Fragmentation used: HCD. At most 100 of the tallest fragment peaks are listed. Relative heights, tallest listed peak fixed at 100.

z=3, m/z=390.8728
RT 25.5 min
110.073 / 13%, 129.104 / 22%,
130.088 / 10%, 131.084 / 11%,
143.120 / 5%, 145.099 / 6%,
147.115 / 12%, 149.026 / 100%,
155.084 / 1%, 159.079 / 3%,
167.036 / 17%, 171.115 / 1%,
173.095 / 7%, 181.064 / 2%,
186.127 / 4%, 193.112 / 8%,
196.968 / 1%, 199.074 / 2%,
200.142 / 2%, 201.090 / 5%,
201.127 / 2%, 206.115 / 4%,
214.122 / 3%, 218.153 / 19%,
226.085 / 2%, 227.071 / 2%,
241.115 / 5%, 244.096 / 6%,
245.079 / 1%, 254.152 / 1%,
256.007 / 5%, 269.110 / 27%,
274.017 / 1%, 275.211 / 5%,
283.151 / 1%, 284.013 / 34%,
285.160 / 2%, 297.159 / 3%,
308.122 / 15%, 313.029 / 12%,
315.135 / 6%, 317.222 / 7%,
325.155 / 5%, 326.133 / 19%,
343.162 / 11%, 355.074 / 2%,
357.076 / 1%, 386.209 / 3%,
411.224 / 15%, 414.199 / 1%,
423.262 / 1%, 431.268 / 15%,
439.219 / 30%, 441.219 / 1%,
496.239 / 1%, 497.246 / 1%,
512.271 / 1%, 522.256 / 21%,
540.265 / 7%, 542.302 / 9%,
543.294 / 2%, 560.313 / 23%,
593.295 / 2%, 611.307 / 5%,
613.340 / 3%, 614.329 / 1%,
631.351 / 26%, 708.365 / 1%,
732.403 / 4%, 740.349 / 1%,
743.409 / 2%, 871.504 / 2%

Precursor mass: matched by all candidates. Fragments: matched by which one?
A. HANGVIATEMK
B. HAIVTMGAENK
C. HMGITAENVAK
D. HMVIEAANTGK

Option C.

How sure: 99%
Assignments:
110.073,imm. H
129.104,y1-H2O
130.088,y1-NH3
143.120,internal-GI-CO
145.099,internal-TA-CO
147.115,y1
155.084,internal-TA-H2O
171.115,internal-GI
173.095,internal-TA
186.127,internal-NV-CO
200.142,y2-H2O
201.090,internal-AE
201.127,y2-NH3
214.122,internal-NV
218.153,y2
226.085,internal-EN-H2O
241.115,a2
244.096,internal-EN
269.110,b2
285.160,internal-NVA
308.122,b3-H2O
315.135,internal-AEN
317.222,y3
326.133,b3
411.224,a4
431.268,y4
439.219,b4
512.271,a5
522.256,b5-H2O
540.265,b5
542.302,y5-H2O
560.313,y5
593.295,b6-H2O
611.307,b6
613.340,y6-H2O
614.329,y6-NH3
631.351,y6
732.403,y7
740.349,b7